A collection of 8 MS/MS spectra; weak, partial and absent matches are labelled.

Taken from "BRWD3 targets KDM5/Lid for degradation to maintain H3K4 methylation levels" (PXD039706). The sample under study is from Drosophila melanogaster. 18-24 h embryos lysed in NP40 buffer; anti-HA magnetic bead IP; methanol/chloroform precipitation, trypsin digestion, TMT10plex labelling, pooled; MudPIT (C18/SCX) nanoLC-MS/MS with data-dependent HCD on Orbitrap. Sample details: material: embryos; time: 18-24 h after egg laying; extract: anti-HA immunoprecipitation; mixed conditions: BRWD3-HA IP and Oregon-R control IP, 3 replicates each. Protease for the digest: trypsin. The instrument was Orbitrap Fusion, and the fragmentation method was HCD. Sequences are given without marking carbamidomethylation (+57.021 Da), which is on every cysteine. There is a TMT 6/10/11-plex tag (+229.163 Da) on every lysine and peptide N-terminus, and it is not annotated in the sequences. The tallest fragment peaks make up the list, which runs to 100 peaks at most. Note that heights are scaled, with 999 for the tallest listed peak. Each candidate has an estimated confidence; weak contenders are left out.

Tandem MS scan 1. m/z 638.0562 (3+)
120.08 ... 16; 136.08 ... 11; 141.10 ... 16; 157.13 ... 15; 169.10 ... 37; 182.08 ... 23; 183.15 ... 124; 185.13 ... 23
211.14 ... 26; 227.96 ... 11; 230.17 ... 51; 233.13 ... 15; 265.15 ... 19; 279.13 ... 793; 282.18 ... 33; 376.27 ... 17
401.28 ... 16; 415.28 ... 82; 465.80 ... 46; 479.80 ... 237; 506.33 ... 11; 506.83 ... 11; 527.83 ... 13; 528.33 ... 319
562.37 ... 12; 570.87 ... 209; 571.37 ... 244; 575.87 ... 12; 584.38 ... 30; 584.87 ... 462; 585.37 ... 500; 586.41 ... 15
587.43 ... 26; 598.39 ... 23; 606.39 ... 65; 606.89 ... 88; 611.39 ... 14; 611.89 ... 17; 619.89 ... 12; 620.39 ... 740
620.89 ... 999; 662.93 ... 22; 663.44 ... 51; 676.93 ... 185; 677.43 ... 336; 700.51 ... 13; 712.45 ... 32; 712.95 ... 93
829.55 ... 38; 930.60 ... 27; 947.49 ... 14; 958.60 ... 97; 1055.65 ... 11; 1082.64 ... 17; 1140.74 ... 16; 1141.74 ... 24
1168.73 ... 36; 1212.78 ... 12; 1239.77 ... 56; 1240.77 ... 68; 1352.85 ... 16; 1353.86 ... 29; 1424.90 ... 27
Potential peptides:
1. KLEEPIALAPIPY - 0.99
Mass error: -1.0 ppm
Protein match: Large ribosomal subunit protein eL21 (RpL21, Q9V9M7)
Organism: Drosophila melanogaster
Observed mass: 1911.147 Da
Peptide ends: one end was not made by the enzyme
Peaks accounted for: 136.08 -> immonium Y; 141.10 -> AP-CO internal; 157.13 -> IA-CO internal; 169.10 -> AP internal; 182.08 -> y1; 183.15 -> PI-CO internal; 185.13 -> IA internal; 211.14 -> PI internal; 230.17 -> cleaved tag; 279.13 -> y2; 282.18 -> PIA internal; 415.28 -> b3^2; 479.80 -> b4^2; 528.33 -> b5^2; 575.87 -> b6-H2O^2; 584.87 -> b6^2; 585.37 -> b6^2 isotope; 587.43 -> b1; 611.39 -> b7-H2O^2; 611.89 -> b7-H2O^2 isotope; 620.39 -> b7^2; 620.89 -> b7^2 isotope; 676.93 -> b8^2; 700.51 -> b2; 712.45 -> b9^2; 829.55 -> b3; 930.60 -> a4; 958.60 -> b4; 1055.65 -> b5; 1140.74 -> a6; 1168.73 -> b6; 1239.77 -> b7; 1240.77 -> b7 isotope; 1352.85 -> b8

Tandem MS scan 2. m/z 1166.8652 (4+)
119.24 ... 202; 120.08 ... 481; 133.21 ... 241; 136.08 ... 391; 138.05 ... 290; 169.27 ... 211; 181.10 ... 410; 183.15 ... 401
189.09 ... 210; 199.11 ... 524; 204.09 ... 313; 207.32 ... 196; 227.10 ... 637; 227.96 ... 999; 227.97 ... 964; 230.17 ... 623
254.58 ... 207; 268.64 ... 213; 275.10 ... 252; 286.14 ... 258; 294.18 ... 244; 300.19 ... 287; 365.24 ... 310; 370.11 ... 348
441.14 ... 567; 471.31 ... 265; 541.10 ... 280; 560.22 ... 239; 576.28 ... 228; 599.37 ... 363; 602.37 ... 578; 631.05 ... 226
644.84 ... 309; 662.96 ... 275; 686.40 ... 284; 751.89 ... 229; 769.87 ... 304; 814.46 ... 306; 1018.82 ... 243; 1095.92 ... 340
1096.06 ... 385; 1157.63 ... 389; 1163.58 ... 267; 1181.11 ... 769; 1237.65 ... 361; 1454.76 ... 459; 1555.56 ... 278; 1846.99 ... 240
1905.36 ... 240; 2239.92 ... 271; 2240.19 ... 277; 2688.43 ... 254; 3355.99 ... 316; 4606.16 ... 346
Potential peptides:
1. ELDELEQENFDKEIIGIPEPTPTLPEAPTEDLPEK at M+1 - 0.60
Observed mass: 4663.432 Da (M+1 peak)
Peaks accounted for: 120.08 -> immonium F; 230.17 -> cleaved tag; 602.37 -> y3; 1096.06 -> b14^2; 1157.63 -> y8; 1181.11 -> b16^2; 1237.65 -> b17^2; 1454.76 -> y11

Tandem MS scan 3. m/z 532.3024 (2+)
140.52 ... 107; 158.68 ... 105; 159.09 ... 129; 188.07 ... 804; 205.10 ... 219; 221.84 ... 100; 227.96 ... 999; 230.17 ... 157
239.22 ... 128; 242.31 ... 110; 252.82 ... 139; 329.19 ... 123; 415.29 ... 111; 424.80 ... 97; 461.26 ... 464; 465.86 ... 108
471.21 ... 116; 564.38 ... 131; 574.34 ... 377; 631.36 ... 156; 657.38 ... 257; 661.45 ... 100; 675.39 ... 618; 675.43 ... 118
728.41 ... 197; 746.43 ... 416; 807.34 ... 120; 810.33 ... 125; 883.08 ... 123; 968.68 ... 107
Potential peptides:
1. SSGITAIW - 0.99
Mass error: -0.9 ppm
Protein match: Coatomer subunit alpha (alphaCOP, O77285)
Organism: Drosophila melanogaster
Observed mass: 1062.590 Da
Peptide ends: one end was not made by the enzyme
Peaks accounted for: 159.09 -> immonium W; 205.10 -> y1; 230.17 -> cleaved tag; 461.26 -> b3; 574.34 -> b4; 657.38 -> b5-H2O; 675.39 -> b5; 728.41 -> b6-H2O; 746.43 -> b6

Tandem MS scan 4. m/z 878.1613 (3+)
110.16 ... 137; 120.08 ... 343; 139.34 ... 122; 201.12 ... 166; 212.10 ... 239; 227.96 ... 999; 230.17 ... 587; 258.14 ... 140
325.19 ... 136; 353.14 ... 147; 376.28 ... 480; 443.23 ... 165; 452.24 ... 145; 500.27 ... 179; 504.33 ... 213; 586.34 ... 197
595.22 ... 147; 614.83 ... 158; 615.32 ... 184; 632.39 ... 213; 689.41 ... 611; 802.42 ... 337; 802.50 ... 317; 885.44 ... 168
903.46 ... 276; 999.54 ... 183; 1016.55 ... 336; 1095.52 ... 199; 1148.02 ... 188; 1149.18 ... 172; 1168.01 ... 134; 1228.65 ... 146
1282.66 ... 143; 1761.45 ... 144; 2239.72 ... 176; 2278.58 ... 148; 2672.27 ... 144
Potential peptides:
1. NELTDTLQTVDISGLLGGAQK at M+1 - 0.90
Protein match: LD42267p (Dmel\CG10211, Q9VJ80)
Organism: Drosophila melanogaster
Observed mass: 2631.462 Da (M+1 peak)
Peaks accounted for: 230.17 -> cleaved tag; 258.14 -> ISG internal; 376.28 -> y1; 504.33 -> y2; 586.34 -> b3; 632.39 -> y4; 689.41 -> y5; 802.42 -> b5; 802.50 -> y6; 903.46 -> b6; 1016.55 -> b7

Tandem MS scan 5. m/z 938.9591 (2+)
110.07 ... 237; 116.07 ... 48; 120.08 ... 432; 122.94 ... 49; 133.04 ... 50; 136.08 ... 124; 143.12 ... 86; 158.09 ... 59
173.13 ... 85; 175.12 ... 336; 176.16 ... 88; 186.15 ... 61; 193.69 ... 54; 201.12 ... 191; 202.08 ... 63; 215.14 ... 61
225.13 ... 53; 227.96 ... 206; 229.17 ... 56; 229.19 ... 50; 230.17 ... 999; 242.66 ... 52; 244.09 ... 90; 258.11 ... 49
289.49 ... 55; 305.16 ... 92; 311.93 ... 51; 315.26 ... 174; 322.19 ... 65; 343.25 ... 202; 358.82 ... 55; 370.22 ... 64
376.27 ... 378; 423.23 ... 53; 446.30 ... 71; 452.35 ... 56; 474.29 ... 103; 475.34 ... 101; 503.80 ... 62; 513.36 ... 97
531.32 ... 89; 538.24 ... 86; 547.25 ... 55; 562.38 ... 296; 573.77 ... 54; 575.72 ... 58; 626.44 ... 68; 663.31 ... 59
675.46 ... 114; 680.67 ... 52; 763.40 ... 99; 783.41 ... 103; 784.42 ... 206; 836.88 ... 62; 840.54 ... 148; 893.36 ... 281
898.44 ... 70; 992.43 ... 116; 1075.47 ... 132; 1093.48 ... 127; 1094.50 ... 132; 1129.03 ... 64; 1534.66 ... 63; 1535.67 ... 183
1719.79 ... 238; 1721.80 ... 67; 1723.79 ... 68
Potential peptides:
1. IMGMTSEDFNSIFR - 0.99
Mass error: -1.4 ppm
Observed mass: 1875.904 Da
Peptide ends: one end was not made by the enzyme
Peaks accounted for: 120.08 -> immonium F; 158.09 -> y1-NH3; 175.12 -> y1; 230.17 -> cleaved tag; 305.16 -> y2-NH3; 315.26 -> a1; 322.19 -> y2; 343.25 -> b1; 446.30 -> a2; 474.29 -> b2; 531.32 -> b3; 763.40 -> b5; 783.41 -> y6; 898.44 -> y7; 1094.50 -> b8; 1534.66 -> y13

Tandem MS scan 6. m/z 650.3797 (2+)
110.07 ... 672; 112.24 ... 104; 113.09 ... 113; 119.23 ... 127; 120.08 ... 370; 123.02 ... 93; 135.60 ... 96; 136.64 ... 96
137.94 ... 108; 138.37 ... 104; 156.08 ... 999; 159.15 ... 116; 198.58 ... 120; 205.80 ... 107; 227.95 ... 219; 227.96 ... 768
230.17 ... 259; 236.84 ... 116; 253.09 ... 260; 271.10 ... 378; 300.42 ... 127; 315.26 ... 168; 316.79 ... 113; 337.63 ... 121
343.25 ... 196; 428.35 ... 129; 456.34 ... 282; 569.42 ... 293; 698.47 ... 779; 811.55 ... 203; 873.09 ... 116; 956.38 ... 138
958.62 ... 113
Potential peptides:
1. LLIEIFADH - 0.99
Mass error: +0.9 ppm
Observed mass: 1298.745 Da
Peptide ends: one end was not made by the enzyme
Peaks accounted for: 110.07 -> immonium H; 120.08 -> immonium F; 156.08 -> y1; 230.17 -> cleaved tag; 253.09 -> y2-H2O; 271.10 -> y2; 315.26 -> a1; 343.25 -> b1; 456.34 -> b2; 569.42 -> b3; 698.47 -> b4; 811.55 -> b5; 958.62 -> b6

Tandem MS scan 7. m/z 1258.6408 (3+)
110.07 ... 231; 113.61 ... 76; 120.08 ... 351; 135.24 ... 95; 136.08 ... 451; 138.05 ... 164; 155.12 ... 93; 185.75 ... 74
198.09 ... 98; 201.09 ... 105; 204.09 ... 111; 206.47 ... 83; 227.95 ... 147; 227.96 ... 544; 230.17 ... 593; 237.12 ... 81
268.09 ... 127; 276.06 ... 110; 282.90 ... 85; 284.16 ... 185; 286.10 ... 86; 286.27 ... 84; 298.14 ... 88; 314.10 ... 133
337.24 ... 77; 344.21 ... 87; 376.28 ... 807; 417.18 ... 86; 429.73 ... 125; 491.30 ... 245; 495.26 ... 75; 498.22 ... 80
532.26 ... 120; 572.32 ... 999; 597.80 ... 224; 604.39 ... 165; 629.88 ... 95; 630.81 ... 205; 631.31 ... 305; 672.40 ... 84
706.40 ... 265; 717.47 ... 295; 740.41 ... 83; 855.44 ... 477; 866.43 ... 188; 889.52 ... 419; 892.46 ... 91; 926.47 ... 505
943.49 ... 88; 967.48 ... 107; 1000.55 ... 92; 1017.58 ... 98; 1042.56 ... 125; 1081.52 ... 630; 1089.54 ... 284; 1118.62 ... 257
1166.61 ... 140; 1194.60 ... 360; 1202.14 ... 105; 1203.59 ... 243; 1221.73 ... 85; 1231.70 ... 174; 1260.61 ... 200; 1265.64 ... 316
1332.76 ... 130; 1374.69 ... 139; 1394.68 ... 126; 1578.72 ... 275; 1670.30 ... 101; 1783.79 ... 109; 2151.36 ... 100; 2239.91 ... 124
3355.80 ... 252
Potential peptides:
1. NLDPADAYNGIDCTSLTYLNTITQGDLLDK at M+1 - 0.98
Protein match: Protein clueless (clu, A1ZAB5)
Organism: Drosophila melanogaster
Observed mass: 3772.901 Da (M+1 peak)
Peaks accounted for: 136.08 -> immonium Y; 230.17 -> cleaved tag; 276.06 -> DC internal; 344.21 -> b1; 376.28 -> y1; 491.30 -> y2; 572.32 -> b3; 604.39 -> y3; 717.47 -> y4; 740.41 -> b5; 855.44 -> b6; 889.52 -> y6; 926.47 -> b7; 1000.55 -> y7-NH3; 1017.58 -> y7; 1089.54 -> b8; 1118.62 -> y8; 1203.59 -> b9; 1231.70 -> y9; 1260.61 -> b10; 1332.76 -> y10

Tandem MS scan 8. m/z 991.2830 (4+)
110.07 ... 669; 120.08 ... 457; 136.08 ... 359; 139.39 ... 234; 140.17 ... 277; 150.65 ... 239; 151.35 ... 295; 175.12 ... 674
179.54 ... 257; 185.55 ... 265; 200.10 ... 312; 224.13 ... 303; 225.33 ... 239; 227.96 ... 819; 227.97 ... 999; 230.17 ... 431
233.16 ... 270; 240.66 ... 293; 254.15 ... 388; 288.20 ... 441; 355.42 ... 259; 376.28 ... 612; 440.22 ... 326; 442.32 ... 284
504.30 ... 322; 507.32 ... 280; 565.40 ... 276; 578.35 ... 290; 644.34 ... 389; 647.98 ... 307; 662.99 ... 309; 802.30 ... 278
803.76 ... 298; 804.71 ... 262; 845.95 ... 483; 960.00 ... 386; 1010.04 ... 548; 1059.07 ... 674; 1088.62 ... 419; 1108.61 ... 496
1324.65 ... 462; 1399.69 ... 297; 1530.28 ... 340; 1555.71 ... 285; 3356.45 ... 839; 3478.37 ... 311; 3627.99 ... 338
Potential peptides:
1. LVLSNSSGTIESEAQVVVLDRPLPPGGPFEPEEIR at M+1 - 0.85
Observed mass: 3961.103 Da (M+1 peak)
Peaks accounted for: 120.08 -> immonium F; 175.12 -> y1; 230.17 -> cleaved tag; 288.20 -> y2; 442.32 -> b2; 845.95 -> y15^2; 960.00 -> y17^2; 1059.07 -> y19^2; 1088.62 -> b9; 1108.61 -> y20^2; 1324.65 -> y12